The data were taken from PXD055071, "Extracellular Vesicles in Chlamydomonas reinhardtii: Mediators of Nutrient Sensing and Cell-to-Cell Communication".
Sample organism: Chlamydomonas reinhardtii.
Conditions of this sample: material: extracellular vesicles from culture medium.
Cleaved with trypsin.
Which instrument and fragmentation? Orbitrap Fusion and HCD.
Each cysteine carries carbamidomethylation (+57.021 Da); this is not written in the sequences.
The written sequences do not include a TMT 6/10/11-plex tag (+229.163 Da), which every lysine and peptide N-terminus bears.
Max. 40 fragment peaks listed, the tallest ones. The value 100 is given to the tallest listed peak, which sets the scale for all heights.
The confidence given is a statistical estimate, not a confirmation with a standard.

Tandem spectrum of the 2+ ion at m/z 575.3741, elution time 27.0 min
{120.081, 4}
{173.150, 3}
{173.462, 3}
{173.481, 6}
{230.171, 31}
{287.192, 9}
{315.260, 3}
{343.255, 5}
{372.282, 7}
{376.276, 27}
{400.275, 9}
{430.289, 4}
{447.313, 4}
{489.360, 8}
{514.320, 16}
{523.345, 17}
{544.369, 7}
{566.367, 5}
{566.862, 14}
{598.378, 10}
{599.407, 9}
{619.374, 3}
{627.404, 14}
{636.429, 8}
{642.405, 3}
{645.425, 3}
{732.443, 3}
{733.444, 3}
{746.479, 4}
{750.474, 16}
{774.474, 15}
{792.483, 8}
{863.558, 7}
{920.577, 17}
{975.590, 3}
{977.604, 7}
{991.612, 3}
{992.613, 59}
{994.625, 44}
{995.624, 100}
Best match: GLIGGFK (confidence 0.80); or another sequence or form (confidence 0.20)
Identified fragments:
{120.081, 4} [imm(F)]
{173.150, 3} [?]
{173.462, 3} [?]
{173.481, 6} [?]
{230.171, 31} [intact tag]
{287.192, 9} [b1+]
{315.260, 3} [?]
{343.255, 5} [?]
{372.282, 7} [a2+]
{376.276, 27} [y1+]
{400.275, 9} [b2+]
{430.289, 4} [?]
{447.313, 4} [?]
{489.360, 8} [?]
{514.320, 16} [?]
{523.345, 17} [y2+]
{544.369, 7} [?]
{566.367, 5} [p-H2O++]
{566.862, 14} [p-NH3++]
{598.378, 10} [?]
{599.407, 9} [a5+]
{619.374, 3} [y4-H2O+]
{627.404, 14} [b5+]
{636.429, 8} [?]
{642.405, 3} [?]
{645.425, 3} [?]
{732.443, 3} [?]
{733.444, 3} [y5-NH3+]
{746.479, 4} [a6+]
{750.474, 16} [y5+]
{774.474, 15} [b6+]
{792.483, 8} [?]
{863.558, 7} [y6+]
{920.577, 17} [?]
{975.590, 3} [?]
{977.604, 7} [?]
{991.612, 3} [?]
{992.613, 59} [?]
{994.625, 44} [?]
{995.624, 100} [?]